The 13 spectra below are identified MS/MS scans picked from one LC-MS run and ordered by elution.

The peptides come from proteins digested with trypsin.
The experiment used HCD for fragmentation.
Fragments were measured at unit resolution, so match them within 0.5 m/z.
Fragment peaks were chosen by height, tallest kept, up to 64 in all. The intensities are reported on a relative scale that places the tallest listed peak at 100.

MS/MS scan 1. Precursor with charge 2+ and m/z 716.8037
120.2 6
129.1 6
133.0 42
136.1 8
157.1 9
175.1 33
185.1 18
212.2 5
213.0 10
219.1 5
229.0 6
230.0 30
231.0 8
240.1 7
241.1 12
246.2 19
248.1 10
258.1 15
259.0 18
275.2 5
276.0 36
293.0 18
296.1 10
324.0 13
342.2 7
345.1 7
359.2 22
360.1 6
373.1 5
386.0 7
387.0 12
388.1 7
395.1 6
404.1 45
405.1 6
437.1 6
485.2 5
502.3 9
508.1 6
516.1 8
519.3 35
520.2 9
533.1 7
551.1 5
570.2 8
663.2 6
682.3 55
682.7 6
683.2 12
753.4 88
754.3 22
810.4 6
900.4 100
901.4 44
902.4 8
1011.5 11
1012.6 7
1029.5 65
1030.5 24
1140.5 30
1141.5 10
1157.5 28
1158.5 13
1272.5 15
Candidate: C(cam)DQEFAYC(cam)LAR
Reliability: secure
Could also be: none
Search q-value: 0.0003
Labelled peaks:
imm F	120.2
a(1)	133.0
imm Y	136.1
y(1)-H2O	157.1
y(1)	175.1
y(2)	246.2
a(2)	248.1
b(2)-H2O	258.1
b(2)-NH3	259.0
b(2)	276.0
y(3)-NH3	342.2
y(3)	359.2
y(3) iso1	360.1
b(3)-H2O	386.0
b(3)-NH3	387.0
b(3)	404.1
b(3) iso1	405.1
y(4)-NH3	502.3
b(4)-NH3	516.1
y(4)	519.3
y(4) iso1	520.2
b(4)	533.1
b(5)-NH3	663.2
y(5)	682.3
y(6)	753.4
y(6) iso1	754.3
y(7)	900.4
y(7) iso1	901.4
y(8)-H2O	1011.5
y(8)-H2O iso1	1012.6
y(8)	1029.5
y(8) iso1	1030.5
y(9)-NH3	1140.5
y(9)-NH3 iso1	1141.5
y(9)	1157.5
y(9) iso1	1158.5
y(10)	1272.5

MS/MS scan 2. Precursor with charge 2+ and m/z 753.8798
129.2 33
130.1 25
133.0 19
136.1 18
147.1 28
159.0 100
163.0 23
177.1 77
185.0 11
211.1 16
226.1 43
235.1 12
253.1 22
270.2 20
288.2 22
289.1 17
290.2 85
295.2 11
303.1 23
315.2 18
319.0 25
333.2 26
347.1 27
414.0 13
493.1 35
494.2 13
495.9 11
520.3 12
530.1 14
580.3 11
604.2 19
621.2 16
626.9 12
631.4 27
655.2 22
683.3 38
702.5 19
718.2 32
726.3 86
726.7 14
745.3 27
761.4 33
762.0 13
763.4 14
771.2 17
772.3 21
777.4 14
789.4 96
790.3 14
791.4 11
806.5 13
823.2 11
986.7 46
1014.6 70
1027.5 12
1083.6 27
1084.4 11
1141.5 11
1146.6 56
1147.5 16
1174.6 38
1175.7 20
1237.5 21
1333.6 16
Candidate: LRDFVASPQC(cam)WK
Reliability: secure
Could also be: none
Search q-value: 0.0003
Labelled peaks:
y(1)-H2O	129.2
y(1)	147.1
imm W	159.0
b(2)-NH3	253.1
b(2)	270.2
y(2)-H2O	315.2
y(2)	333.2
y(3)	493.1
y(3) iso1	494.2
y(4)-NH3	604.2
y(4)	621.2
b(5)	631.4
b(6)	702.5
y(5)	718.2
b(7)-NH3	772.3
b(7)	789.4
b(7) iso1	790.3
b(9)	1014.6
b(10)	1174.6
b(10) iso1	1175.7
y(10)	1237.5

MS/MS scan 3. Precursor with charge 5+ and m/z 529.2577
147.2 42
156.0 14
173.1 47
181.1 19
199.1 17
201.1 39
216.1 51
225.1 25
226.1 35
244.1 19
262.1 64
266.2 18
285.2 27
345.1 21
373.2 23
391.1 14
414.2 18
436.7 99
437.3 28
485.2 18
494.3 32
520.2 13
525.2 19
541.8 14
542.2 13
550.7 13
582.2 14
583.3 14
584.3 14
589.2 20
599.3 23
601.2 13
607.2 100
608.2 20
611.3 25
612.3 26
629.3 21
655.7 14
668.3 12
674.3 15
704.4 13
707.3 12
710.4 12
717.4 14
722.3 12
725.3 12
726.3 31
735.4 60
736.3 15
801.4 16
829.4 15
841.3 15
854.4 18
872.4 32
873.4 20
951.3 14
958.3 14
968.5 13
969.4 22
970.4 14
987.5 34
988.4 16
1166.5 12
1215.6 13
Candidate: LSQEFHSLEDKLDLDHKSEEDK
Reliability: secure
Could also be: none
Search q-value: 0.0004
Labelled peaks:
y(1)	147.2
a(2)	173.1
b(2)	201.1
y(2)-H2O	244.1
y(2)	262.1
y(3)-H2O	373.2
y(3)	391.1
y(7)++	436.7
y(8)++	494.3
y(4)	520.2
y(5)-H2O	589.2
y(5)	607.2
y(5) iso1	608.2
y(6)-H2O	717.4
b(6)-NH3	725.3
y(6)	735.4
y(6) iso1	736.3
a(7)	801.4
b(7)	829.4
y(7)-H2O	854.4
y(7)	872.4
y(7) iso1	873.4
y(8)-H2O	969.4
y(8)	987.5
y(8) iso1	988.4
y(10)	1215.6

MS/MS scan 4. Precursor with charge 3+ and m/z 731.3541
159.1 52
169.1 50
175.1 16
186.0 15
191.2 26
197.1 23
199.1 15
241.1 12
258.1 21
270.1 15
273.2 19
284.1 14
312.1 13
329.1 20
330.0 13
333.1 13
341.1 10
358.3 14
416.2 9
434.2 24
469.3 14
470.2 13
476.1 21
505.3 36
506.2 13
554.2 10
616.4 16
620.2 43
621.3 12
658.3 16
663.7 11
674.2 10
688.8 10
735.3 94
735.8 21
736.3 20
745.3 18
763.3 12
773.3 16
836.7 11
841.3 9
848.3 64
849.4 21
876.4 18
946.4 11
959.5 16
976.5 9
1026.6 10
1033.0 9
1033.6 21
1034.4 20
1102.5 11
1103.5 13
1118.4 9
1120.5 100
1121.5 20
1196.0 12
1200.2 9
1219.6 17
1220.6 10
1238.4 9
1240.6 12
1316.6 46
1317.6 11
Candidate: AFQEASELPVSGQLDDATSAR
Reliability: secure
Could also be: none
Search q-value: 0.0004
Labelled peaks:
y(1)	175.1
a(2)	191.2
b(3)-H2O	329.1
y(3)	333.1
y(4)-H2O	416.2
y(4)	434.2
b(4)	476.1
y(5)	505.3
y(5) iso1	506.2
y(6)	620.2
y(6) iso1	621.3
y(7)	735.3
b(7)-H2O	745.3
b(7)	763.3
y(8)	848.3
y(8) iso1	849.4
b(8)	876.4
y(9)	976.5
y(10)	1033.6
y(11)	1120.5
y(11) iso1	1121.5
y(12)	1219.6
y(12) iso1	1220.6
y(13)	1316.6
y(13) iso1	1317.6

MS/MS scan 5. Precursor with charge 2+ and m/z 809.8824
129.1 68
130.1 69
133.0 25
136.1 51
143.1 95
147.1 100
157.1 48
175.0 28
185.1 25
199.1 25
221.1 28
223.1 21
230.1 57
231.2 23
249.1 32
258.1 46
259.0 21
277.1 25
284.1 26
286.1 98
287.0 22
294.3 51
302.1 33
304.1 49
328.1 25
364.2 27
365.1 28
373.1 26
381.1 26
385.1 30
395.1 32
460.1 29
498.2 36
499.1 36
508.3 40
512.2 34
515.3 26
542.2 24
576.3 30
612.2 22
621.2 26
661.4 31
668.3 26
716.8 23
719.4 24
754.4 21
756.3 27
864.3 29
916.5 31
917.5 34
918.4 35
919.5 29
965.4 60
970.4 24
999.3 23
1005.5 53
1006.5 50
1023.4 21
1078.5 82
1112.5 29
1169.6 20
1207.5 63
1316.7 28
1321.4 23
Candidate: SSEFYSC(cam)HLITFK
Reliability: secure
Could also be: none
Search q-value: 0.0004
Labelled peaks:
y(1)-H2O	129.1
imm Y	136.1
y(1)	147.1
b(2)-H2O	157.1
b(2)	175.0
y(2)-NH3	277.1
b(3)-H2O	286.1
y(2)	294.3
b(3)	304.1
y(3)	395.1
y(4)	508.3
y(5)	621.2
y(7)	918.4
y(8)	1005.5

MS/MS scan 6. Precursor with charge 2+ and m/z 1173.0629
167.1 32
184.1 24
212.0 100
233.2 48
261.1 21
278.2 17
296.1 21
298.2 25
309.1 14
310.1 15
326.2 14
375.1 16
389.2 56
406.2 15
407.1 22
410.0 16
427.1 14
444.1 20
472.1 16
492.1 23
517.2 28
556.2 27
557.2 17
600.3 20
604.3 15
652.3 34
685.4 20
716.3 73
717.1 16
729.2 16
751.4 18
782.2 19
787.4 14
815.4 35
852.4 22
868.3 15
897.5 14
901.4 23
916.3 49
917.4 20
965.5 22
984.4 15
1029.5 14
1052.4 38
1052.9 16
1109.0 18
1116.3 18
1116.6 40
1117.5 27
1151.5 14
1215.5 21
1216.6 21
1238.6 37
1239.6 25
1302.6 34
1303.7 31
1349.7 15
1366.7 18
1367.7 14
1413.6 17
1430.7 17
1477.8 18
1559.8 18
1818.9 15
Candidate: DSLPNPYQQSVSLTVC(cam)YM(ox)VK
Reliability: secure
Could also be: none
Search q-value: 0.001
Labelled peaks:
b(3)-H2O	298.2
y(3)-H2O	375.1
y(4)	556.2
y(11)++	652.3
y(5)	716.3
y(5) iso1	717.1
b(7)	787.4
y(6)	815.4
b(8)-H2O	897.5
y(7)	916.3
y(7) iso1	917.4
y(8)	1029.5
y(9)	1116.6
y(9) iso1	1117.5
y(10)	1215.5
y(11)	1302.6
y(11) iso1	1303.7
y(12)-NH3	1413.6
y(12)	1430.7
y(15)	1818.9

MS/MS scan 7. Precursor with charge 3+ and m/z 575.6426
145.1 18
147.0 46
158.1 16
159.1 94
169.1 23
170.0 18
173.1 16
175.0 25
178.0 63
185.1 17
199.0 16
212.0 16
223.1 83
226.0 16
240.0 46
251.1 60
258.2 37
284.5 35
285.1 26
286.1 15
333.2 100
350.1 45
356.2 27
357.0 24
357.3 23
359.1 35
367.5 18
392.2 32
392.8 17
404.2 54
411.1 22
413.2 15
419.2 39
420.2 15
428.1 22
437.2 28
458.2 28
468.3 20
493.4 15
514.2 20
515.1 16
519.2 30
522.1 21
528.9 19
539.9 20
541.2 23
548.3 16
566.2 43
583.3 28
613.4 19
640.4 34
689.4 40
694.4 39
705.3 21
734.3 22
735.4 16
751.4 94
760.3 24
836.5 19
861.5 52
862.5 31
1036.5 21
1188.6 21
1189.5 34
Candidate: HIVSEQGITAWVAWK
Reliability: secure
Could also be: none
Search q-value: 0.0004
Labelled peaks:
y(1)	147.0
imm W	159.1
a(2)	223.1
b(2)	251.1
y(2)	333.2
b(3)	350.1
y(3)	404.2
b(4)-H2O	419.2
b(4)-H2O iso1	420.2
b(4)	437.2
b(10)++	519.2
b(5)-H2O	548.3
b(5)	566.2
y(5)	689.4
b(6)	694.4
b(7)-NH3	734.3
b(7)	751.4
y(6)	760.3
y(7)	861.5
y(7) iso1	862.5
b(10)	1036.5

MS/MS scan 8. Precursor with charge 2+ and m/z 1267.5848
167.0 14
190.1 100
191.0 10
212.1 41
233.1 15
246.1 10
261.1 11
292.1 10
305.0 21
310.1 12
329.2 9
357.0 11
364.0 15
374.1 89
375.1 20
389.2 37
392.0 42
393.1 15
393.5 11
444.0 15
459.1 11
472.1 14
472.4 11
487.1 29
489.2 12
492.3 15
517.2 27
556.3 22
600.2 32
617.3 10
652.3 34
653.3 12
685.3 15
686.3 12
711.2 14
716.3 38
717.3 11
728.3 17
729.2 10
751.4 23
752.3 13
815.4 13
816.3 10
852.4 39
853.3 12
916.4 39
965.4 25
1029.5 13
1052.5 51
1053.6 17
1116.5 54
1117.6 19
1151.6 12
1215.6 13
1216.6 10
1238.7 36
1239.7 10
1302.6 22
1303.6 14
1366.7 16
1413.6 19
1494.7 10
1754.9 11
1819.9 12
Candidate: (ac)-M(ox)DSLPNPYQQSVSLTVC(cam)YM(ox)VK
Reliability: secure
Could also be: none
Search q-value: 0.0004
Labelled peaks:
b(1)	190.1
y(2)	246.1
b(2)	305.0
a(3)	364.0
b(3)-H2O	374.1
b(3)-H2O iso1	375.1
b(3)	392.0
b(4)-H2O	487.1
y(4)	556.3
y(11)++	652.3
y(5) or b(6)	716.3
y(6)	815.4
y(14)-H2O++	852.4
y(7)	916.4
y(8)	1029.5
y(9)	1116.5
y(9) iso1	1117.6
y(10)	1215.6
y(10) iso1	1216.6
y(11)	1302.6
y(11) iso1	1303.6
y(12)-NH3	1413.6

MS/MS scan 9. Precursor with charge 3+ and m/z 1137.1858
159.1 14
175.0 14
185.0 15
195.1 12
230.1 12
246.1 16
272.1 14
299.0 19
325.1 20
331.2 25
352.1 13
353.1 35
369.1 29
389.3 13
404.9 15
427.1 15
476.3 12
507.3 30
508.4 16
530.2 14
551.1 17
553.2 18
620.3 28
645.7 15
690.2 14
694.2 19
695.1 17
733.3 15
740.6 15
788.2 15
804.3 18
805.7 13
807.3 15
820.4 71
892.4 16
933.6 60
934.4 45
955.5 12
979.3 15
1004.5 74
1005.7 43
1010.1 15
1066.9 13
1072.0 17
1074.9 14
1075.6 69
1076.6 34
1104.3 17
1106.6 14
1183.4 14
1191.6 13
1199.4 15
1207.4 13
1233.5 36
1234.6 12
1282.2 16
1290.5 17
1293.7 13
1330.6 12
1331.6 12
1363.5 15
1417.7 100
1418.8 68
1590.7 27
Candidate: SDPVGDLAHC(cam)FYSGTVNGDPSSAAALSLC(cam)EGVR
Reliability: probable
Could also be: none
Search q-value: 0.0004
Labelled peaks:
y(1) or a(2)	175.0
b(2)-H2O	185.0
a(3)	272.1
y(3)	331.2
b(6)-H2O	553.2
y(5)	620.3
y(6)	733.3
b(15)++	804.3
y(7)	820.4
b(9)	892.4
y(8)	933.6
y(8) iso1	934.4
y(9)	1004.5
y(9) iso1	1005.7
y(10)	1075.6
y(10) iso1	1076.6
b(11)	1199.4
y(12)	1233.5
y(12) iso1	1234.6
y(26)++	1363.5
y(14)	1417.7
y(14) iso1	1418.8

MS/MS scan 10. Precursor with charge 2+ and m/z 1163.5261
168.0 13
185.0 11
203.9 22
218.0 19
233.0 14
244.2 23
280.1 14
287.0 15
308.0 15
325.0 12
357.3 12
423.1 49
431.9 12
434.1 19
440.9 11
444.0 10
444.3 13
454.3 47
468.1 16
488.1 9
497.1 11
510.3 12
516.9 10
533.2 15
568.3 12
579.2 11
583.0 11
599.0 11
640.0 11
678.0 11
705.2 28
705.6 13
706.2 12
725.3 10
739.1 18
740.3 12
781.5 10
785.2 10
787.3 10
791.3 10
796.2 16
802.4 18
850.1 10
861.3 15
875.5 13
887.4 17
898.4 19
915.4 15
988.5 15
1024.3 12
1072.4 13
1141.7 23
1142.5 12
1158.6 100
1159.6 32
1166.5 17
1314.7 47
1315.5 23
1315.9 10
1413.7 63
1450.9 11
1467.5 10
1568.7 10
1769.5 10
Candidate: GC(cam)C(cam)FDSSVVGVPWC(cam)FNPLPK
Reliability: secure
Could also be: none
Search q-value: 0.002
Labelled peaks:
b(2)	218.0
y(2)	244.2
y(3)	357.3
y(4)	454.3
a(4)	497.1
y(5)	568.3
b(5)	640.0
b(7)-H2O	796.2
y(7)	875.5
y(9)	1158.6
y(9) iso1	1159.6
y(11)	1314.7
y(12)	1413.7

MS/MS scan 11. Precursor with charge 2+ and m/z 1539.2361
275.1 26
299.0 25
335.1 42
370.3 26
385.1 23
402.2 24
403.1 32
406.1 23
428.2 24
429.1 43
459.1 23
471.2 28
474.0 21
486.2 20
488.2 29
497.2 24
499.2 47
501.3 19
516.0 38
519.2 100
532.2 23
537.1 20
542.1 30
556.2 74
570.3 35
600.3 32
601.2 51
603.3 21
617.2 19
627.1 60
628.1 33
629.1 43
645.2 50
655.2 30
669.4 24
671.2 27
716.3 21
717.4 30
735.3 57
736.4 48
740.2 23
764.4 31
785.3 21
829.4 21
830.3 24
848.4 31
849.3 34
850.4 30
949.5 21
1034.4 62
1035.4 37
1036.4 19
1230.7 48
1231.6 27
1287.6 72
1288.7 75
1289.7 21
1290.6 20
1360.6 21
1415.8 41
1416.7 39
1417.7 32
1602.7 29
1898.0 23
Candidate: ELGC(cam)GGALAAPGGAFFGEGAGPVWLSELAC(cam)R
Reliability: probable
Could also be: none
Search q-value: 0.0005
Labelled peaks:
y(2)	335.1
y(3)	406.1
b(5)-H2O	499.2
y(4)-H2O	501.3
y(4)	519.2
b(6)-H2O	556.2
a(7)	617.2
b(7)-H2O	627.1
b(7)-H2O iso1	628.1
b(7)	645.2
y(6)-H2O	717.4
y(6)	735.3
b(8)-H2O	740.2
b(9)	829.4
y(7)	848.4
y(8)	1034.4
y(8) iso1	1035.4
y(10)	1230.7
y(10) iso1	1231.6
y(11)	1287.6
y(13)	1415.8
y(13) iso1	1416.7

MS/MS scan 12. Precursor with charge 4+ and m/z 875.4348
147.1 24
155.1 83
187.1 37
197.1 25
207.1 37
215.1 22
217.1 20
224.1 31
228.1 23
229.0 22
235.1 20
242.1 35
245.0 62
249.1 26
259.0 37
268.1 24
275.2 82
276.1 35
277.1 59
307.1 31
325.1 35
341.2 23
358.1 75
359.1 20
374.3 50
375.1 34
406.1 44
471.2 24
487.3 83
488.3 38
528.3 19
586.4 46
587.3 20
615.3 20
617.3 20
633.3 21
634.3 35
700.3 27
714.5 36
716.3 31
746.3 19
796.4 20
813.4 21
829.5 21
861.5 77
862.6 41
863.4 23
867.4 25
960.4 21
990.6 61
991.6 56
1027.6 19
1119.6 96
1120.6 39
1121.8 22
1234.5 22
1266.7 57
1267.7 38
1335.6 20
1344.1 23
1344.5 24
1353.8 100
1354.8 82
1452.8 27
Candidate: GPSTLDELFEELDKNGDGEVSFEEFQVLVKK
Reliability: secure
Could also be: none
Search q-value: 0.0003
Labelled peaks:
y(1)	147.1
b(2)	155.1
b(3)-H2O	224.1
b(3)	242.1
y(2)	275.2
b(4)-H2O	325.1
y(3)	374.3
y(4)	487.3
y(5)	586.4
y(5) iso1	587.3
b(7)	700.3
y(6)	714.5
b(8)-NH3	796.4
b(8)	813.4
y(7)	861.5
y(7) iso1	862.6
b(9)	960.4
y(8)	990.6
y(9)	1119.6
y(9) iso1	1120.6
y(10)	1266.7
y(10) iso1	1267.7
y(11)-H2O or y(23)-NH3++	1335.6
y(23)++	1344.1
y(11)	1353.8
y(11) iso1	1354.8
y(12)	1452.8

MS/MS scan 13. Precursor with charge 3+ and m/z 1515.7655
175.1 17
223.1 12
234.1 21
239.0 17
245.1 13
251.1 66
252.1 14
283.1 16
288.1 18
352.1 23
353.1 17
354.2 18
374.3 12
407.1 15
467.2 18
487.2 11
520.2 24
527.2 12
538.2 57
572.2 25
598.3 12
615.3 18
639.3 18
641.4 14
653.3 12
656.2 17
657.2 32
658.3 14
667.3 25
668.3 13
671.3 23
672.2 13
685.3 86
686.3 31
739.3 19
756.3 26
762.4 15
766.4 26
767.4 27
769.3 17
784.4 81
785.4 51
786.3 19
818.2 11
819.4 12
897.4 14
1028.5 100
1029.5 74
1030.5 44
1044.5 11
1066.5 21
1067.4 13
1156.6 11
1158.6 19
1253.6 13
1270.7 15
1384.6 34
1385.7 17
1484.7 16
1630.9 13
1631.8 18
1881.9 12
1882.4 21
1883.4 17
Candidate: LHTDAFVPGQPFELQFLVLENEYQVFVNNKPIC(cam)QFAHR
Reliability: probable
Could also be: none
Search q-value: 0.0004
Labelled peaks:
y(1)	175.1
a(2)	223.1
b(4)++	234.1
b(2)	251.1
b(3)	352.1
b(4)	467.2
b(5)-H2O	520.2
b(5)	538.2
y(5)-NH3	641.4
b(12)++	656.2
y(5)	658.3
b(6)-H2O	667.3
b(6)-H2O iso1	668.3
b(6)	685.3
b(6) iso1	686.3
a(7)	756.3
b(7)-H2O	766.4
b(7)	784.4
b(7) iso1	785.4
y(6)	818.2
y(8)	1028.5
y(8) iso1	1029.5
b(10)	1066.5
b(10) iso1	1067.4
y(9)	1156.6
y(20)++ or y(10)-NH3	1253.6
y(10)	1270.7
y(11)	1384.6
y(11) iso1	1385.7
y(13)	1630.9
y(31)++	1881.9